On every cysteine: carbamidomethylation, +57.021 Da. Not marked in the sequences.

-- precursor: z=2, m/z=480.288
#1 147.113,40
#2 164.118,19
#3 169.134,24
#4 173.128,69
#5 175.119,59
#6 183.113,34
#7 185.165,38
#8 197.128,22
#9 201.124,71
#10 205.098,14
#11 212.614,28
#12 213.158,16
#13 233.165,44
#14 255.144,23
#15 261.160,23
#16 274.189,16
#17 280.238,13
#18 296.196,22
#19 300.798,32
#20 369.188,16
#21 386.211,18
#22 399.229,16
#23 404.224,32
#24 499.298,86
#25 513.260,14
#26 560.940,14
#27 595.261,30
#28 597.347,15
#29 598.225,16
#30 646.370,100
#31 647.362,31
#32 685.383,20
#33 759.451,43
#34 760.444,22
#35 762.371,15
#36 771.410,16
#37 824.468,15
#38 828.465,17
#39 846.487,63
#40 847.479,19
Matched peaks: 175.12: y1 +R, 386.21: y3 +NP, 499.30: y4 +L, 646.37: y5 +F, 759.45: y6 +L, 846.49: y7 +S, 201.12: b2 +LS, 255.14: y2-NH3, 369.19: y3-NH3, 828.47: y7-H2O, 183.11: b2-H2O, 296.20: b3-H2O, 173.13: a2, 233.17: LF-CO internal, 261.16: LF internal
Candidates, best first:
1) LSLFLNPR (confident)
Modifications: none | Monoisotopic mass: 958.5600 Da | Matched intensity: 56% | Bonds covered: 6 of 7 | Organism: Rattus norvegicus | Measured neutral mass: 958.561 Da

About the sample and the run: The sample was prepared from Rattus norvegicus. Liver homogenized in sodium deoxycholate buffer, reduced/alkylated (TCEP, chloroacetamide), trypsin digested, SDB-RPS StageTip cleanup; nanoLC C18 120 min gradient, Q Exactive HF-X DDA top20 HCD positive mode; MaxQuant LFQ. Recorded for this sample: strain: Sprague-Dawley; material: liver; treatment: none (standard diet alone); dose: 0 mg/kg body weight; medium: standard diet; time: 12 weeks. Proteolysis: trypsin. Fragmentation type: HCD.